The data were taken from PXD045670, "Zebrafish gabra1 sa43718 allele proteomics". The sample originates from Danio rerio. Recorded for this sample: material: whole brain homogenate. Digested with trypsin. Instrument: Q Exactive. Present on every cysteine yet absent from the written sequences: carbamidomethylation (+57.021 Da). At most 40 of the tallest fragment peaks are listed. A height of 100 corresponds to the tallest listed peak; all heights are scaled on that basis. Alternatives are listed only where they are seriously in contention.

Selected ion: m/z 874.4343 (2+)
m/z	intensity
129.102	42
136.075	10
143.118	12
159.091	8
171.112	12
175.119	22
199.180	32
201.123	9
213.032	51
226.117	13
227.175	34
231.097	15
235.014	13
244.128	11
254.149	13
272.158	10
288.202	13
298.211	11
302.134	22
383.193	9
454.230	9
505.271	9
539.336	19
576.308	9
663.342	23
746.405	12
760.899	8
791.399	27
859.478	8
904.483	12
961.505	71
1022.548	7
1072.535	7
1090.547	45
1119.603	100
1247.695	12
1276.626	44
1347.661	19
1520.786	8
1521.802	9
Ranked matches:
* AVTEAWEGLQSATQTR	0.99
Elemental formula: C74H118N22O27
Bond coverage: 12 of 15
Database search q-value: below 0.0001
Fragment assignments: [(175.119, "y1"), (505.271, "y4"), (576.308, "y5"), (663.342, "y6"), (791.399, "y7"), (904.483, "y8"), (961.505, "y9"), (1090.547, "y10"), (1276.626, "y11"), (1347.661, "y12"), (171.112, "b2"), (272.158, "b3"), (1072.535, "y10-18"), (254.149, "b3-18"), (383.193, "b4-18"), (454.230, "b5-18"), (143.118, "a2"), (201.123, "internal VT"), (231.097, "internal TE"), (302.134, "internal TEA"), (159.091, "W immonium")]
Probably mixed in: ILASDKPYITVEELR/2 at m/z 873.98, with b2 227.175, y2 288.202, b3 298.211, y6 746.405, y8 1022.548, y9 1119.603, y10 1247.695, y13 1520.786